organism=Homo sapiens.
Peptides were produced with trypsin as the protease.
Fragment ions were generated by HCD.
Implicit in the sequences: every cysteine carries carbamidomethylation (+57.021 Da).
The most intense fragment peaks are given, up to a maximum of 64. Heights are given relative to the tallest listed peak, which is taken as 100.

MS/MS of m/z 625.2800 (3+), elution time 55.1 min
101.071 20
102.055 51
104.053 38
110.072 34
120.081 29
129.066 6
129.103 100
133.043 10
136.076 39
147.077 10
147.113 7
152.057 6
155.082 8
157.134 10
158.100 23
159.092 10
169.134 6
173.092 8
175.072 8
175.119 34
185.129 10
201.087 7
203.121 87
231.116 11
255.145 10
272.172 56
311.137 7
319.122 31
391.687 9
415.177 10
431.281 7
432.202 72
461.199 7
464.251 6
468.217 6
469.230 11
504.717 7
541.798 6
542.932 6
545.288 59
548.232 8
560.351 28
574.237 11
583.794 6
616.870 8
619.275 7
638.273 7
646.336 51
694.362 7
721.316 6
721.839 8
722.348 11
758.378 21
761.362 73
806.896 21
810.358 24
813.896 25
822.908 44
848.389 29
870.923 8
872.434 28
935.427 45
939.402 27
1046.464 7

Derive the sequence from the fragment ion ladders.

The precursor m/z of 625.2800 at charge 3+ translates to a neutral mass of 1872.818 Da.

Stepping through the y ions from the C-terminus, beginning from water plus a proton (19.018):
y1 175.119: +156.101 = R
y2 272.172: +97.053 = P
y3 432.202: +160.030 = C(+57.02)
y4 545.288: +113.086 = L/I
y5 646.336: +101.048 = T
y6 761.362: +115.026 = D
y7 848.389: +87.027 = S
y8 935.427: +87.038 = S
Step from the last y ion to MH+: 938.40 = a stretch of undetermined residues

Reading from the N-terminal end, the b series starts at a proton (1.007):
b ion 638.273: +637.266 = a stretch of undetermined residues
b ion 810.358: +172.085 = a gap that fits A + T (order open)
b ion 939.402: +129.044 = E

These steps get as far as <gap 637.266><gap 172.085>ESSDTLCPR, leaving the gaps open. I and L are not distinguished.

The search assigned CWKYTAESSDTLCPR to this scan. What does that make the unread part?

- C[+57.0215]WKY: calculated 637.268, observed 637.266
- TA: calculated 172.085, observed 172.085
Peptide mass: 1872.813 Da (calculated).

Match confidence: confident
Fragment matches: 102.055 Imm-E, 133.043 a1, 136.076 Imm-Y, 147.077 int. SS-28, 155.082 int. TA-18, 159.092 Imm-W, 173.092 int. TA, 175.072 int. SS, 175.119 y1, 201.087 int. AE, 255.145 y2-17, 272.172 y2, 319.122 a2, 415.177 y3-17, 432.202 y3, 461.199 b7-18^2, 464.251 int. KYTA, 468.217 y8^2, 504.717 b8-18^2, 545.288 y4, 548.232 b9-18^2, 619.275 parent-18^3, 638.273 b4, 646.336 y5, 721.316 b5-18, 761.362 y6, 810.358 b6, 848.389 y7, 935.427 y8, 939.402 b7, 1046.464 y9-18